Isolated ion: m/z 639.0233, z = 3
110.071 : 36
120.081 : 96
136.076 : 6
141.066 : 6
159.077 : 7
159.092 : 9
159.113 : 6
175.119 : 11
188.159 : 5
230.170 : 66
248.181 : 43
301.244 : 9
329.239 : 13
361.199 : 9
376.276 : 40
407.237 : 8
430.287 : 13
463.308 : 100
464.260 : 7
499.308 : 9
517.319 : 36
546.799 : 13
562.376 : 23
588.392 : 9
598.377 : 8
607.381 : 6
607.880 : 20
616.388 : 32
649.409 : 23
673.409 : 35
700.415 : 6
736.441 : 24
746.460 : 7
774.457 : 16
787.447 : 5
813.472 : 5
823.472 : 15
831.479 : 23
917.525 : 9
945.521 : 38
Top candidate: [+229.1629]-VTSVGTGNFSSSVSK[+229.1629]
Conf.: 99%
Modifications: a TMT 6/10/11-plex tag on the N-terminus and a TMT 6/10/11-plex tag on K15; Elemental formula: C77[13C]8H141N19[15N]2O28; Monoisotopic mass: 1914.0464 Da; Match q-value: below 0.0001; From protein: Ligand-dependent nuclear receptor-interacting factor 1 (LRIF1, Q5T3J3); Protein positions: 120-134; Measured neutral mass: 1914.048 Da; Order not shown by the fragments: none
Fragment assignments: 120.081 Imm-F; 141.066 int GT-H2O; 159.077 int GT; 230.170 tag ion; 301.244 a1; 329.239 b1; 376.276 y1; 430.287 b2; 463.308 y2; 499.308 b3-H2O; 517.319 b3; 562.376 y3; 588.392 a4; 598.377 b4-H2O; 616.388 b4; 649.409 y4; 673.409 b5; 736.441 y5; 746.460 a6; 774.457 b6; 813.472 b7-H2O; 823.472 y6; 831.479 b7; 917.525 a8; 945.521 b8

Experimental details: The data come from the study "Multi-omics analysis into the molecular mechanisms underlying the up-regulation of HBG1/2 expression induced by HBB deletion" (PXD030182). organism=Homo sapiens. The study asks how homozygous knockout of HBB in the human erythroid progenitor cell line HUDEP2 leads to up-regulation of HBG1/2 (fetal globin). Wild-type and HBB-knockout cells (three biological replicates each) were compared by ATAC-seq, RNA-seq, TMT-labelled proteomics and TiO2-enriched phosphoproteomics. Sample details: strain: HUDEP2; material: cells; mixed conditions: wild type and HBB knockout. Protease used: trypsin. These are HCD spectra acquired on LTQ Orbitrap.